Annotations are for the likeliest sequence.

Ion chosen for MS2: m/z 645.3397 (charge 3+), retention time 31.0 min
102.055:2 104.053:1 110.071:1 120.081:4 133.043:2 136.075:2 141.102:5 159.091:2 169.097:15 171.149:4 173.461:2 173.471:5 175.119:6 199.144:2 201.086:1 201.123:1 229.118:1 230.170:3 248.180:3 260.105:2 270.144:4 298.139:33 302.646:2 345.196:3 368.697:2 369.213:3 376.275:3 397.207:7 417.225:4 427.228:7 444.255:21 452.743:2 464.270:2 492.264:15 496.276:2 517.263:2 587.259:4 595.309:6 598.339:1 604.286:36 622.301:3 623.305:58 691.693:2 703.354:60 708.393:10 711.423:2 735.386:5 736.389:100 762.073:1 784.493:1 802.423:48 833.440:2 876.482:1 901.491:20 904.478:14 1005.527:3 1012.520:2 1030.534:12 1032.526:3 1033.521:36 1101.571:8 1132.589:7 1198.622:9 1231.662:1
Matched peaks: b4 (736.389) | y6 (703.354) | b3 (623.305) | y7 (802.423) | b7 (1033.521) | y5 (604.286) | internal PAE (298.139) | y4 (444.255) | y8 (901.491) | b2 (492.264) | internal PA (169.097) | b6 (904.478) | y9 (1030.534) | a4 (708.393) | y11 (1198.622) | y10 (1101.571) | y4-NH3 (427.228) | b8 (1132.589) | internal PAEV (397.207) | a3 (595.309) | y1 (175.119) | internal PA-CO (141.102) | internal VV-CO (171.149) | internal PTA (270.144) | y5-NH3 (587.259) | immonium F (120.081) | b1 (345.196) | whole tag (230.170) | a7 (1005.527) | a2 (464.270) | internal VV (199.144) | internal VC[Carbamidomethyl] (260.105) | immonium C(cam) (133.043) | y5++ (302.646) | internal PAEVV (496.276) | b5 (833.440) | immonium E (102.055) | y9-H2O (1012.520) | internal EV (229.118) | b9 (1231.662) | internal EV-CO (201.123) | immonium M (104.053) | a6 (876.482) | internal AE (201.086)
Peptide call: [TMT6plex]-DFMIPAEVVVC[Carbamidomethyl]PTAR
Match confidence: high, 99%
Molecular formula: C83[13C]4H141N20[15N]O24S2
Theoretical neutral mass: 1933.0004 Da
Precursor error: -1.6 ppm
Matched intensity: 92%
Cleavages seen: 12 of 14
Precursor neutral mass: 1932.997 Da

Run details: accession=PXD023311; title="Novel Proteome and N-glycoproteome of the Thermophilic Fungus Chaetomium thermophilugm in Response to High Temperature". Sampled organism(s): Thermochaetoides thermophila. Experimental condition: strain: CGMCC 3.17990; material: mycelium; medium: CCM medium; time: 3 days growth; temperature: 30, 50 and 55 °C mixed in one TMT set; fraction: 7. The proteins were cleaved with trypsin. Fragmentation was carried out by HCD, with Q Exactive Plus as the instrument.